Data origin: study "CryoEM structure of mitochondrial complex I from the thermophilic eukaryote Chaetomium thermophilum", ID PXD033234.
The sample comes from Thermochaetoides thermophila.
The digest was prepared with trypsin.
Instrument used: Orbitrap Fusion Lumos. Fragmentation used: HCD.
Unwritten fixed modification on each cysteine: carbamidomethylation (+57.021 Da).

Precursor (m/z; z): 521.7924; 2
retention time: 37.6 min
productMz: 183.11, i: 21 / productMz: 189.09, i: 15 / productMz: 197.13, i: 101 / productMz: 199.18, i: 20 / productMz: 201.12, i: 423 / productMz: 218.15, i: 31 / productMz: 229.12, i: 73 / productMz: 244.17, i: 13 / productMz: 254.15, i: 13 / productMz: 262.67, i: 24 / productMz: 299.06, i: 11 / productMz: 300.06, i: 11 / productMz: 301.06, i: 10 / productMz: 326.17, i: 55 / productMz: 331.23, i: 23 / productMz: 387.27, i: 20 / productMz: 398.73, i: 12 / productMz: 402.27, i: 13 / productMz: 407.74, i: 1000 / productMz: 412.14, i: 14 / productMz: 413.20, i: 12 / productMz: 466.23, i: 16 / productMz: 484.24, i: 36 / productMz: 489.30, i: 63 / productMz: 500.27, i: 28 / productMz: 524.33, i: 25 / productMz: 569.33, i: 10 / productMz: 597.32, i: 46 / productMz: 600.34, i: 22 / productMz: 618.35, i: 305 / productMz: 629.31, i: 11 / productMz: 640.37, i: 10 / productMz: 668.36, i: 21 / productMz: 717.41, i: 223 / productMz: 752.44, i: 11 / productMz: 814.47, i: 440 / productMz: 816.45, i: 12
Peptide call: DLPVESALAK, 99%
Formula: C46H79N11O16
Theoretical neutral mass: 1041.5706 Da
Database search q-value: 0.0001
Protein match: Uncharacterized protein (CTHT_0022800, G0S4H1)
Location: 330-339
Organism: Chaetomium thermophilum
Precursor neutral mass: 1041.570 Da
Peaks accounted for:
mz,ion
197.13,int. PV
201.12,a2
218.15,y2
229.12,b2
326.17,b3
331.23,y3
398.73,y8-H2O^2
402.27,y4
407.74,y8^2
413.20,int. PVES
484.24,int. PVESA
489.30,y5
597.32,int. PVESAL
600.34,y6-H2O
618.35,y6
717.41,y7
814.47,y8